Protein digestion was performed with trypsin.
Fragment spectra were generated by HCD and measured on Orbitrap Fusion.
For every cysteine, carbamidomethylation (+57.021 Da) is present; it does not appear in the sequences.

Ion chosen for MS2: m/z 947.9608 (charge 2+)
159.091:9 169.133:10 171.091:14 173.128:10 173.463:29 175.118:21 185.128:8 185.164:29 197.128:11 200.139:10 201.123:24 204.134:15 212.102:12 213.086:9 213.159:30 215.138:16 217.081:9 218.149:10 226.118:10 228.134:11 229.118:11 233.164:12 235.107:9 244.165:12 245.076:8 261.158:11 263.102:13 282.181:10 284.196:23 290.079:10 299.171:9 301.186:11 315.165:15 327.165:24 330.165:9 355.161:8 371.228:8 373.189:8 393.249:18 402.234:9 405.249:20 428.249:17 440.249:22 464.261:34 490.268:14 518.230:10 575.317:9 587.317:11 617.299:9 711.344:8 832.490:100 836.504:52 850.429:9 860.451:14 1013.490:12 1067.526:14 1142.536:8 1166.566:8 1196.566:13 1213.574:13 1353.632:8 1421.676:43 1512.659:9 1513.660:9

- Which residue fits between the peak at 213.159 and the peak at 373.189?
  The residue matching the gap of 160.030 is cysteine (C) with carbamidomethylation, residue mass 160.031.

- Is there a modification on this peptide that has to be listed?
  No reportable modification.

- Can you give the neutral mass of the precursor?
  1893.907 Da, the result of (m/z minus 1.00728) times 2.

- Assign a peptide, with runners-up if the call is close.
  1) VLCTPQEGFFVVNNDR | 0.99

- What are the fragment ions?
  y1 +R: 175.118
y4 +NND: 518.230
y5 +V: 617.299
y9: 1067.526
y10 +E: 1196.566
y12 +PQ: 1421.676
y12^2: 711.344
b2 +VL: 213.159
b3 +C: 373.189
a2: 185.164

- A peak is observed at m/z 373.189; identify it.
  mz=373.189; ion=b3; description=the first 3 residues (VLC), charge 1+

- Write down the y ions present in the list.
  y1, y4, y5, y9, y10 and y12.

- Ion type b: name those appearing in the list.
  b2 and b3.

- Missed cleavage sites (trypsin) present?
  Missed cleavages: none.